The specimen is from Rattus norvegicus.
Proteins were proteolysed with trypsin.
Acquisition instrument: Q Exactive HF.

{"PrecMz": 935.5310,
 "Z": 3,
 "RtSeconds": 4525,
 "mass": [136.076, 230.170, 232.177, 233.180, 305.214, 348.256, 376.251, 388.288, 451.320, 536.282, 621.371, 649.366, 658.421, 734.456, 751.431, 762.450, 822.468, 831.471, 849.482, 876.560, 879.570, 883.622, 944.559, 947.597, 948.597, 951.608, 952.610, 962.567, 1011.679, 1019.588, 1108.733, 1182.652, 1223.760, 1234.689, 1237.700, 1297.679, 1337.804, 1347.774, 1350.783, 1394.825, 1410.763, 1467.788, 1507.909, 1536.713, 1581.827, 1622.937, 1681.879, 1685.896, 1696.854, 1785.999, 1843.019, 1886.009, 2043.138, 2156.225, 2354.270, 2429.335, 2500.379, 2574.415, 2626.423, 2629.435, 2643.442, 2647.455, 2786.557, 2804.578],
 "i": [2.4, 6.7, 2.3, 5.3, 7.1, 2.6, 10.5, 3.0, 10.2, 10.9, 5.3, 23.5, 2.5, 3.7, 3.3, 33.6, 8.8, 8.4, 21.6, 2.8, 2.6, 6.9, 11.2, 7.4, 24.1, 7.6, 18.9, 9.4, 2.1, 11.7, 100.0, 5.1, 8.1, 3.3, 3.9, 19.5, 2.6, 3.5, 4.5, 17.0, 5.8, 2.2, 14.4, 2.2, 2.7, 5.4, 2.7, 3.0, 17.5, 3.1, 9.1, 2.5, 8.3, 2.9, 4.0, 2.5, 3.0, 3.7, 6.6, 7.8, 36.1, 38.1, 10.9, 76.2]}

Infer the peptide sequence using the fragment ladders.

The 3+ precursor at m/z 935.5310 corresponds to a neutral mass of 2803.571 Da.

The y series is read from the C-terminus and starts from water plus a proton (19.018):
y1 451.320: +432.302 = K(+304.21)
y2 883.622: +432.302 = K(+304.21)
y3 1011.679: +128.057 = Q
y4 1108.733: +97.054 = P
y5 1223.760: +115.027 = D
y6 1337.804: +114.044 = N
y7 1394.825: +57.021 = G
y8 1507.909: +113.084 = L/I
y9 1622.937: +115.028 = D
y10 1785.999: +163.062 = Y
y11 1843.019: +57.020 = G
y13 2043.138: +200.119 = possibly L/I + S, or T + V
y14 2156.225: +113.087 = L/I
y16 2429.335: +273.110 = possibly C(+57.02) + L/I, or S + W
From the last y ion to the whole peptide (MH+): 375.24 = A with the terminal +304.21

Start at 1.007 (a proton) and follow the b series from the N-terminus:
b1 376.251: +375.244 = A with the terminal +304.21
b2 536.282: +160.031 = C(+57.02)
b3 649.366: +113.084 = L/I
b4 762.450: +113.084 = L/I
b5 849.482: +87.032 = S
b6 962.567: +113.085 = L/I
b7 1019.588: +57.021 = G
b8 1182.652: +163.064 = Y
b9 1297.679: +115.027 = D
b10 1410.763: +113.084 = L/I
b11 1467.788: +57.025 = G
b12 1581.827: +114.039 = N
b13 1696.854: +115.027 = D
b? 2354.270: +657.416 = a gap of unknown composition
The last b ion falls 432.30 short of MH+ minus water, which corresponds to K(+304.21)

With a calculated mass of 2803.572 Da, (tmtpro)-AC(cam)LISLGYDIGNDPQK(tmtpro)K(tmtpro) is the matched peptide. Note that the steps do not separate L from I.

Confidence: high
Assigned peaks:
ion	m/z
immonium Y	136.076
cleaved tag	305.214
a(1)	348.256
b(1)	376.251
y(1)	451.320
b(2)	536.282
a(3)	621.371
b(3)	649.366
int(PQK(tmtpro))	658.421
a(4)	734.456
b(4)	762.450
b(5)-H2O	831.471
b(5)	849.482
y(2)	883.622
b(6)-H2O	944.559
b(6)	962.567
y(3)	1011.679
b(7)	1019.588
y(4)	1108.733
b(8)	1182.652
y(5)	1223.760
b(9)	1297.679
y(6)	1337.804
y(7)	1394.825
b(10)	1410.763
b(11)	1467.788
y(8)	1507.909
b(12)	1581.827
y(9)	1622.937
b(13)	1696.854
y(10)	1785.999
y(11)	1843.019
y(13)	2043.138
y(14)	2156.225
b(16)	2354.270
y(16)	2429.335
parent	2804.578